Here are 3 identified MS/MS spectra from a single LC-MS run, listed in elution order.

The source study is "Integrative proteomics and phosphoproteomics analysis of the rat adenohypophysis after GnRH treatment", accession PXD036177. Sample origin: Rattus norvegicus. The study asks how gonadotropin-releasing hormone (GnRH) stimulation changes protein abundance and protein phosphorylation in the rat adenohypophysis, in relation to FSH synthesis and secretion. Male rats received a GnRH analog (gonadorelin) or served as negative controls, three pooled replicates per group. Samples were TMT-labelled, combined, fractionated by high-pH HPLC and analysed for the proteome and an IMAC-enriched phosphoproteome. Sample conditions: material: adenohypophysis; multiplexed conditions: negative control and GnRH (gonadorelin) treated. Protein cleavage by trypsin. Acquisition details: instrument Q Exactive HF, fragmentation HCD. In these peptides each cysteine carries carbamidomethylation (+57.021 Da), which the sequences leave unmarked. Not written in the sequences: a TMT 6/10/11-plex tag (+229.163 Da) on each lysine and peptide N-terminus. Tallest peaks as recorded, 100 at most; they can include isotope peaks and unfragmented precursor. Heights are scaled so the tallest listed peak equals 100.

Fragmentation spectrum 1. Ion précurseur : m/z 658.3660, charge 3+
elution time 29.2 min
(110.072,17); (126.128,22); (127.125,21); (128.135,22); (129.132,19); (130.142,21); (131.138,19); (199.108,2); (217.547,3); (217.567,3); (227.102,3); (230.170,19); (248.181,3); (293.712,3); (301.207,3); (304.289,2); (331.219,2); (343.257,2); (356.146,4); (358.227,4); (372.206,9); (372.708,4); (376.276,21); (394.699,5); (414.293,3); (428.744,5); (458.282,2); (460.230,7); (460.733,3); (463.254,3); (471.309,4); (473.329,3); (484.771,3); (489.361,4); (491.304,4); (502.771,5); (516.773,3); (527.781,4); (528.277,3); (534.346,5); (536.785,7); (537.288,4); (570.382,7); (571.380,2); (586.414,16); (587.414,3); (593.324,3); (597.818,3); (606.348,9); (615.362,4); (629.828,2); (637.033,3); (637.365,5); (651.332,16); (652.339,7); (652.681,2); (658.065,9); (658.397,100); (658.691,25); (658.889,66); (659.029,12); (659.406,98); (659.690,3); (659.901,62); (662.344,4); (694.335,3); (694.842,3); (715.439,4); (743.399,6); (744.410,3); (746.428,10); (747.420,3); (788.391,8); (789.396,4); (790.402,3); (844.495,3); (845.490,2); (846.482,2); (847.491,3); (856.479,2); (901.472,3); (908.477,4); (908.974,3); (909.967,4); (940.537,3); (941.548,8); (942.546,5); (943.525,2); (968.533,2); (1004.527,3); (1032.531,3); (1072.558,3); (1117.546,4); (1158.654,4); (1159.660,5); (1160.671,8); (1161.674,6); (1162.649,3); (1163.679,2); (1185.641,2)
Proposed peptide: RGAEEM[Oxidation]LPEEPLK
Conf.: 0.99
Not ruled out: -
Share of listed intensity explained: 27%
Bond coverage: 7 of 12
Species: Rattus norvegicus
Peak assignments: y1 at 376.28 | y2 at 489.36 | y3 at 586.41 | y3++ at 293.71 | y4++ at 358.23 | y5 at 844.50 | y6 at 941.55 | b6++ at 460.23 | b7 at 1032.53 | b7++ at 516.77 | b9++ at 629.83 | b10++ at 694.34 | b7-CH4SO at 968.53 | prec-CH4SO+++ at 637.03 | whole tag at 230.17 | reporter ion at 126.13 | reporter ion at 127.13 | reporter ion at 128.14 | reporter ion at 129.13 | reporter ion at 130.14 | reporter ion at 131.14 | b6++ M+1 at 460.73 | y3 M+1 at 587.41 | prec-CH4SO+++ M+1 at 637.37 | b10++ M+1 at 694.84 | y6 M+1 at 942.55

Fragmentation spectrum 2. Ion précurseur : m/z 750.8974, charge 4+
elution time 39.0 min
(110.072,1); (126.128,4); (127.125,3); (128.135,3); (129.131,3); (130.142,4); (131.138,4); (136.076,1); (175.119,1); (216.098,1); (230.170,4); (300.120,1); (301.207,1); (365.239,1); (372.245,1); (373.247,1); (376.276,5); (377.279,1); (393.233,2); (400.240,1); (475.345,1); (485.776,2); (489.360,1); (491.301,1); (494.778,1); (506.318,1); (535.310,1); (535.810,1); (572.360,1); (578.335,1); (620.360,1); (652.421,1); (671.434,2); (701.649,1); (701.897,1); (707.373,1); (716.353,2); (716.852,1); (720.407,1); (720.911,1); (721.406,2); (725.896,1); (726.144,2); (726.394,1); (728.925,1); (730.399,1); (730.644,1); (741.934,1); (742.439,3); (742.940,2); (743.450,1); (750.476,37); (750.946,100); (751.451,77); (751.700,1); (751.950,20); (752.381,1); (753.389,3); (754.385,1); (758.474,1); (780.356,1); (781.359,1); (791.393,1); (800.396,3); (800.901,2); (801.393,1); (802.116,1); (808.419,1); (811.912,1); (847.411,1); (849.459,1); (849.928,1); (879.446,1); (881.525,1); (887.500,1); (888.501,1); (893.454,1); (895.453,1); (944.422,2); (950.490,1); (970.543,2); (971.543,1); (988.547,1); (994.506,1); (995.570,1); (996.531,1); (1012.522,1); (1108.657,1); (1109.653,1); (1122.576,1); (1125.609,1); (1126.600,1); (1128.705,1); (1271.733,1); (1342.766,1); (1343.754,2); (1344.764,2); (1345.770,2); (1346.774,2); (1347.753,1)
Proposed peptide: LSAAVSETVSQVPAPSNHTAAPPPGTER
Conf.: 0.90
Not ruled out: -
Share of listed intensity explained: 13%
Bond coverage: 11 of 27
Species: Rattus norvegicus
Peak assignments: y1 at 175.12 | y7 at 753.39 | y9 at 895.45 | y14++ at 716.35 | y16++ at 800.40 | y17++ at 849.93 | b4 at 572.36 | b5 at 671.43 | b6 at 758.47 | b7 at 887.50 | b8 at 988.55 | y16-H2O++ at 791.39 | b8-H2O at 970.54 | b18-NH3++ at 994.51 | immonium H at 110.07 | whole tag at 230.17 | reporter ion at 126.13 | reporter ion at 127.13 | reporter ion at 128.14 | reporter ion at 129.13 | reporter ion at 130.14 | reporter ion at 131.14 | y14++ M+1 at 716.85 | y16++ M+1 at 800.90 | b7 M+1 at 888.50 | b8-H2O M+1 at 971.54
Likely interfering peptide: YLNTQYIK (2+), giving y1 at 376.28 | y2 at 489.36 | b2 at 506.32 | b3 at 620.36 | y3 at 652.42 | b4 at 721.41 | y5 at 881.53 | y6 at 995.57 | y7 at 1108.66 | b7 at 1125.61

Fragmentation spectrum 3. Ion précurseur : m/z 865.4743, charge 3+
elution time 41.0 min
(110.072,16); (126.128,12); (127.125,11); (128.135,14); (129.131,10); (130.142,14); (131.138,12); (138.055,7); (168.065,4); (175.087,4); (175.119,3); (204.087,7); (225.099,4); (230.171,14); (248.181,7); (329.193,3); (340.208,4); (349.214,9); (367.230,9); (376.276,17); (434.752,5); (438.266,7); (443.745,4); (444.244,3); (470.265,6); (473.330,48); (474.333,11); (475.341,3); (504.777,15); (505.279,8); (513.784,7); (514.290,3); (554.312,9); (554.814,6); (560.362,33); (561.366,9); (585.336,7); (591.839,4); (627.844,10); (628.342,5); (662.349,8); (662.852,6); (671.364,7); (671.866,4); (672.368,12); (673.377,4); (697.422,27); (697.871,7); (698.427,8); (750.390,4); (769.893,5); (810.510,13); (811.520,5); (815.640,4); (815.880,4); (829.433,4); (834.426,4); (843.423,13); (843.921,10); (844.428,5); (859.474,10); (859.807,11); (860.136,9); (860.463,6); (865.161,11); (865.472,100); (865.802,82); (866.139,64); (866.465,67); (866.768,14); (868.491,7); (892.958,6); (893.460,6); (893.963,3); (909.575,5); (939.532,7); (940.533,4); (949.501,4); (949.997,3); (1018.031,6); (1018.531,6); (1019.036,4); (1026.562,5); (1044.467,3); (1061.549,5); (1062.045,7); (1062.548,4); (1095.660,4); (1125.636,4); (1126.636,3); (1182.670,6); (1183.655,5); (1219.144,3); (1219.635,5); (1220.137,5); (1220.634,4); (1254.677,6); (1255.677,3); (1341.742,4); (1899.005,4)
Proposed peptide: HAFSPVASVESASGEVLHSPK
Conf.: 0.99
Not ruled out: -
Share of listed intensity explained: 83%
Bond coverage: 18 of 20
Species: Rattus norvegicus
Peak assignments: y1 at 376.28 | y2 at 473.33 | y3 at 560.36 | y4 at 697.42 | y4++ at 349.21 | y5 at 810.51 | y6 at 909.58 | y8 at 1095.66 | y9 at 1182.67 | y9++ at 591.84 | b1 at 367.23 | b2 at 438.27 | b3 at 585.34 | b4 at 672.37 | b6 at 868.49 | b6++ at 434.75 | b7 at 939.53 | b7++ at 470.27 | b8 at 1026.56 | b8++ at 513.78 | b9 at 1125.64 | b10 at 1254.68 | b10++ at 627.84 | b11++ at 671.36 | b13++ at 750.39 | b15++ at 843.42 | b16++ at 892.96 | b17++ at 949.50 | b18++ at 1018.03 | b19++ at 1061.55 | y4-H2O++ at 340.21 | b8-H2O++ at 504.78 | b9-H2O++ at 554.31 | b11-H2O++ at 662.35 | b12-H2O++ at 697.87 | b14-H2O++ at 769.89 | b15-H2O++ at 834.43 | prec-H2O+++ at 859.47 | prec+++ at 865.47 | int(HS) at 225.10 | immonium H at 110.07 | whole tag at 230.17 | reporter ion at 126.13 | reporter ion at 127.13 | reporter ion at 128.14 | reporter ion at 129.13 | reporter ion at 130.14 | reporter ion at 131.14 | y2 M+1 at 474.33 | y2 M+2 at 475.34 | b8-H2O++ M+1 at 505.28 | b8++ M+1 at 514.29 | b9-H2O++ M+1 at 554.81 | y3 M+1 at 561.37 | b10++ M+1 at 628.34 | b11-H2O++ M+1 at 662.85 | b11++ M+1 at 671.87 | b4 M+1 at 673.38 | y4 M+1 at 698.43 | y5 M+1 at 811.52 | b15++ M+1 at 843.92 | b15++ M+2 at 844.43 | prec-H2O+++ M+1 at 859.81 | prec-H2O+++ M+2 at 860.14 | prec-H2O+++ M+3 at 860.46 | prec+++ M+1 at 865.80 | prec+++ M+2 at 866.14 | b16++ M+1 at 893.46 | b16++ M+2 at 893.96 | b7 M+1 at 940.53 | b17++ M+1 at 950.00 | b18++ M+1 at 1018.53 | b18++ M+2 at 1019.04 | b19++ M+1 at 1062.05 | b19++ M+2 at 1062.55 | b9 M+1 at 1126.64 | b10 M+1 at 1255.68